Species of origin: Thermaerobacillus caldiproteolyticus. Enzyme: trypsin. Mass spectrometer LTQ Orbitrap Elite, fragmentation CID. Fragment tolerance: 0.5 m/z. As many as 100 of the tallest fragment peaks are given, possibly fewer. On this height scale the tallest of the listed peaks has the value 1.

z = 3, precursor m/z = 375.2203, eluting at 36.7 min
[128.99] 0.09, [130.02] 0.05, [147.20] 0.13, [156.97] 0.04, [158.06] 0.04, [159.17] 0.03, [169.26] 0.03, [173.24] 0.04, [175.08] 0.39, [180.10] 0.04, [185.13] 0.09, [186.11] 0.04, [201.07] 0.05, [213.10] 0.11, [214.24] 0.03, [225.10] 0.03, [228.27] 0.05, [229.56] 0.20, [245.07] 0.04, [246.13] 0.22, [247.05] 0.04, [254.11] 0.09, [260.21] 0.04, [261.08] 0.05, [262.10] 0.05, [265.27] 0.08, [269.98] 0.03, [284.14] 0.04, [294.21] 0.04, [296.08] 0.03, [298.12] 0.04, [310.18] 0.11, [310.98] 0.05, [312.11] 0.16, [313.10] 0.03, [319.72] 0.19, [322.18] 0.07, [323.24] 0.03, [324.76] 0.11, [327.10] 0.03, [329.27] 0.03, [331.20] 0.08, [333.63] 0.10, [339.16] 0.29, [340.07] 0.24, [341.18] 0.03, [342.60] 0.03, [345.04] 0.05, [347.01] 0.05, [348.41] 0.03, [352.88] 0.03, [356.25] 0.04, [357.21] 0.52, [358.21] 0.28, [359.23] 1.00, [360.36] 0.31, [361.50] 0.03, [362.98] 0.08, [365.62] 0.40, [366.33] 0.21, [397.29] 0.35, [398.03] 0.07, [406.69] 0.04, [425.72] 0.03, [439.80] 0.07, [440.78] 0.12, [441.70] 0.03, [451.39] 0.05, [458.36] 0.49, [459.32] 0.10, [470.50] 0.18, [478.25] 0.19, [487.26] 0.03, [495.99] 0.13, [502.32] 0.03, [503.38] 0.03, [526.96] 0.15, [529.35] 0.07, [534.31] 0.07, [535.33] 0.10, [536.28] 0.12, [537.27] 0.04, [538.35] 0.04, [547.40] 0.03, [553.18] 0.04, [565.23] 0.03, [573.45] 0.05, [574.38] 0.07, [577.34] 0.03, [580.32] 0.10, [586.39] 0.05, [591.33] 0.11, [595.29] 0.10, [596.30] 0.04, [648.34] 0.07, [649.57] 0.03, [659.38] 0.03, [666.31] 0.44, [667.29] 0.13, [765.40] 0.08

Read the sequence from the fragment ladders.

The precursor at m/z 375.2203 with charge 3+ has a neutral mass of 1122.639 Da.

Start at 19.018 (water plus a proton) and follow the y series from the C-terminus:
y1 147.20: +128.18 = K/Q
y2 246.13: +98.93 = V
y3 359.23: +113.10 = L/I
y4 458.36: +99.13 = V
y5 529.35: +70.99 = A
y6 586.39: +57.04 = G
Mass difference, last y ion to MH+: 537.26 = a gap, left open

b fragments, read from the N-terminus, starting with one proton (1.007):
b2 185.13: +184.12 = tentatively A + L/I, or P + S, order unknown
b3 322.18: +137.05 = H
b5 538.35: +216.17 = tentatively D + T, or E + S, order unknown
b6 595.29: +56.94 = G
b7 666.31: +71.02 = A
b8 765.40: +99.09 = V
Gap between the last b ion and the whole peptide (MH+, less water): 340.24 = a gap, left open

Putting the steps together: <184.12>H<216.17>GAVLV(K/Q). This is not a full sequence. Leu and Ile weigh the same, so both are written L.

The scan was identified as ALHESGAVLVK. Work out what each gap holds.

184.12 Da is AL, whose residues add up to 184.121.
216.17 Da is ES, whose residues add up to 216.075.
Its calculated mass is 1122.640 Da, and the precursor gives 1122.639.

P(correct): 0.99
Fragment ions: {"y_3": 359.23, "y_4": 458.36, "b_7": 666.31, "y_3 M+1": 360.36, "y_2": 246.13, "y_9++": 470.50, "y_10++": 526.96, "b_7 M+1": 667.29, "y_1": 147.20, "b_7-H2O++": 324.76, "y_4 M+1": 459.32, "b_6": 595.29, "b_7++": 333.63, "b_2": 185.13, "b_8": 765.40, "b_3": 322.18, "y_5": 529.35, "y_6": 586.39, "b_5": 538.35, "b_6 M+1": 596.30}